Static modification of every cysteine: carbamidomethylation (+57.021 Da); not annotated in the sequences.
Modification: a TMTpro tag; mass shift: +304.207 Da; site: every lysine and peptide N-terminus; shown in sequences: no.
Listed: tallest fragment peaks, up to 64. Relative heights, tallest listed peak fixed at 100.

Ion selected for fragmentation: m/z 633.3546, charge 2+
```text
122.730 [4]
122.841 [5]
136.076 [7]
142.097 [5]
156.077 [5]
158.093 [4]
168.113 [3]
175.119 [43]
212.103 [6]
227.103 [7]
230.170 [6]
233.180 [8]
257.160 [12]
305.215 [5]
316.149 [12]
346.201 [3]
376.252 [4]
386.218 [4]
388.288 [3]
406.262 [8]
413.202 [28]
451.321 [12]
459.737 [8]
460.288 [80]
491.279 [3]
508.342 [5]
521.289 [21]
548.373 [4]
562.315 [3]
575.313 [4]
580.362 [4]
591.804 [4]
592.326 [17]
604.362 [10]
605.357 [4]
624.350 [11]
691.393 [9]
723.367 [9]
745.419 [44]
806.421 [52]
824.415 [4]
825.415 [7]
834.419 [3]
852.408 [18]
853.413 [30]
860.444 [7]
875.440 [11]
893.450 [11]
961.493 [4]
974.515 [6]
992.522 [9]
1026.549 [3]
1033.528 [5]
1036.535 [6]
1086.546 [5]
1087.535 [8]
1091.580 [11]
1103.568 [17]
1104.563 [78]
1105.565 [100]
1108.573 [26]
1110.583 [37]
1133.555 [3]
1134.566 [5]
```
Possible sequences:
1. TDAVDSVVR 99%
Modifications: only the fixed ones; Precursor mass error: -0.1 ppm; Cleavages seen: 8 of 8; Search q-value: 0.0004; Protein: Staphylococcal nuclease domain-containing protein 1 (Snd1, Q78PY7); Location: 811-819; Species: Mus musculus; Residues whose order the peaks leave open: none
Assigned peaks:
mz,ion
460.288,y4
806.421,b5
745.419,y7
175.119,y1
521.289,b2
592.326,b3
257.160,y2-NH3
893.450,b6
1091.580,b8
875.440,b6-H2O
624.350,precursor-H2O^2+
992.522,b7
691.393,b4
406.262,b1
860.444,y8
974.515,b7-H2O
305.215,tag ion
575.313,y5
158.093,y1-NH3

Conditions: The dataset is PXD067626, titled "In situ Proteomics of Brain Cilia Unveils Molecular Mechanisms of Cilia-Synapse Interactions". The analysed material came from Mus musculus. Sample details: extract: streptavidin-enriched biotinylated proteins; fraction: fraction 1. Proteins were digested with trypsin. Fragmentation technique: HCD.